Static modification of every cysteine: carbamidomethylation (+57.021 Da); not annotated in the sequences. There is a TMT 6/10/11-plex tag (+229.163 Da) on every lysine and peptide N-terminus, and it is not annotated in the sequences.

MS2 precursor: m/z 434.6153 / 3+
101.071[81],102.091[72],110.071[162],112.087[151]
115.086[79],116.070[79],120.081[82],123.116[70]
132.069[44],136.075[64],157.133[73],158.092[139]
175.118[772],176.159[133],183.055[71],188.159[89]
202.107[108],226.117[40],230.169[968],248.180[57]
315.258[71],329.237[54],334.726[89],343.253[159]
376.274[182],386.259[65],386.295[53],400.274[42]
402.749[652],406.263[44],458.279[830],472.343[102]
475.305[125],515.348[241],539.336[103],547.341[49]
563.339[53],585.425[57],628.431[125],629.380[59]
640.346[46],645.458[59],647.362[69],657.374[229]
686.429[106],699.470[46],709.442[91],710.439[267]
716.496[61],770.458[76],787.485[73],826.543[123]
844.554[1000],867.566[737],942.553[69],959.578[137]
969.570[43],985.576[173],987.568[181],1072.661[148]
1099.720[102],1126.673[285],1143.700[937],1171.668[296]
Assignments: imm Q = 101.071 | imm R-NH3 = 112.087 | y1-NH3 = 158.092 | y1 = 175.118 | whole tag = 230.169 | a1 = 315.258 | b1 = 343.253 | b2 = 458.279 | y2-NH3 = 515.348 | y3-NH3 = 628.431 | a4 = 629.380 | b4-NH3 = 640.346 | y3 = 645.458 | b4 = 657.374 | y4-NH3 = 699.470 | y4 = 716.496 | b5 = 770.458 | y5 = 844.554 | y6-NH3 = 942.553 | y6 = 959.578
Rank 1: LDQAIKR
Chance of being right: 99%
Modified residues: only the fixed ones | Chemical formula: C52[13C]8H106N14[15N]2O15 | Error: +0.6 ppm | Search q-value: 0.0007 | Species: Nematostella vectensis | Measured neutral mass: 1300.824 Da | Order taken from the database: none

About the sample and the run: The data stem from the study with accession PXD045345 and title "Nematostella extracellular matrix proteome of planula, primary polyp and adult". Derived from Nematostella vectensis. The sample: material: decellularized mesoglea (extracellular matrix). Peptides were produced with trypsin as the protease. Run on Q Exactive.